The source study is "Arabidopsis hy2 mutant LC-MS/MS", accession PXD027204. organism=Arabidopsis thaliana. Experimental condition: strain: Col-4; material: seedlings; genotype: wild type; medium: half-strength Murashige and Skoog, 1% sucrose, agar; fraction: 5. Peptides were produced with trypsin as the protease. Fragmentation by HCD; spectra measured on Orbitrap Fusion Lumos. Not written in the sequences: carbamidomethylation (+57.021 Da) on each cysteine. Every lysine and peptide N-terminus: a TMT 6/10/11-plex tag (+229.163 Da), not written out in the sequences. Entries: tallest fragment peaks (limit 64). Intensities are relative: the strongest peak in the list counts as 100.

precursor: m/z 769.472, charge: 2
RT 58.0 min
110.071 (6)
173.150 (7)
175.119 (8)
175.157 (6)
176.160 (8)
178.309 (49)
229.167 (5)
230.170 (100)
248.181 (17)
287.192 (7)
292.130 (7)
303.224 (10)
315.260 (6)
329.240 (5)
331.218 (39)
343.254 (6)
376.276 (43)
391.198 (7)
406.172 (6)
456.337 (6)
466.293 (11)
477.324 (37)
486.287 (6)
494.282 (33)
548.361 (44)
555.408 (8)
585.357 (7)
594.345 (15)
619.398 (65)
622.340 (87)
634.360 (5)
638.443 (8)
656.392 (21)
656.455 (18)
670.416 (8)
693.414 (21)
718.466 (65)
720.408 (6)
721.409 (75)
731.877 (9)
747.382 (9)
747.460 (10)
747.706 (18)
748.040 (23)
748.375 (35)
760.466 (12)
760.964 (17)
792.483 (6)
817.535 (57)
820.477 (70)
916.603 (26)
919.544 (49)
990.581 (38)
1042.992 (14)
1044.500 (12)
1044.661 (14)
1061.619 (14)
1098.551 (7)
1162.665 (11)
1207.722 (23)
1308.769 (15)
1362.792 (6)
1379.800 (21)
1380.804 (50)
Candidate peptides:
  TYQVVVAATK (confidence 99%)
Theoretical neutral mass: 1536.9281 Da
Bond coverage: 9 of 9
Labelled peaks: y1 +K at 376.276; y2 +T at 477.324; y3 +A at 548.361; y4 +A at 619.398; y5 +V at 718.466; y6 +V at 817.535; y7 +V at 916.603; y8 +Q at 1044.661; y9 +Y at 1207.722; b1 +T at 331.218; b2 +Y at 494.282; b3 +Q at 622.340; b4 +V at 721.409; b5 +V at 820.477; b6 +V at 919.544; b7 +A at 990.581; b8 +A at 1061.619; b9 +T at 1162.665; a1 at 303.224; a3 at 594.345; a4 at 693.414; a5 at 792.483; p-H2O 2+ at 760.466; p-NH3 2+ at 760.964; internal-YQ at 292.130; internal-YQV at 391.198; tag ion at 230.170